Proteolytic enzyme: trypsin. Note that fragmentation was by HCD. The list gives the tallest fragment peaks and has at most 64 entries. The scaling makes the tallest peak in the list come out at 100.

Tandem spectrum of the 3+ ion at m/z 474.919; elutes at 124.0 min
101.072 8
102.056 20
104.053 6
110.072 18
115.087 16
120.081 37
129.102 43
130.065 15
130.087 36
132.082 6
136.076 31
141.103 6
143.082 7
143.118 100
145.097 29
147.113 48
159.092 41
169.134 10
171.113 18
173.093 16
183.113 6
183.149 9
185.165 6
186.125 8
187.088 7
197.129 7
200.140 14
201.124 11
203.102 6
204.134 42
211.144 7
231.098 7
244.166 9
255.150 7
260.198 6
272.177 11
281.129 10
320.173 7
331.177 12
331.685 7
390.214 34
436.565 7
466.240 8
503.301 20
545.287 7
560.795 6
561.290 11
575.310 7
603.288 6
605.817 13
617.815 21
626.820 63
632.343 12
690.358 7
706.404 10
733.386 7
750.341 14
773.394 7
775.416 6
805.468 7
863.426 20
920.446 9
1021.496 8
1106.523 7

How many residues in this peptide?
12 residues.

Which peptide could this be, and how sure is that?
GLYREATELWGK
Probability correct: 0.99

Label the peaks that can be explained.
143.118 -> a2, 626.820 -> y10++, 147.113 -> y1, 129.102 -> y1-H2O, 204.134 -> y2, 159.092 -> imm(W), 130.087 -> y1-NH3, 390.214 -> y3, 136.076 -> imm(Y), 145.097 -> internal-AT-CO, 617.815 -> y10-H2O++, 102.056 -> imm(E), 503.301 -> y4, 171.113 -> b2, 173.093 -> internal-AT, 632.343 -> y5, 920.446 -> b8, 186.125 -> y2-H2O, 690.358 -> b6, 545.287 -> y9++, 733.386 -> y6, 320.173 -> internal-YR, 773.394 -> b7-H2O, 231.098 -> internal-TE, 203.102 -> internal-TE-CO

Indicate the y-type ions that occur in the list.
y1, y2, y3, y4, y5, y6, y9 and y10.

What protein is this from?
Retinoid-inducible serine carboxypeptidase (SCPEP1, Q9HB40), residues 244 to 255.

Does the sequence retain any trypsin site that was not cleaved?
1, C-terminal to R4.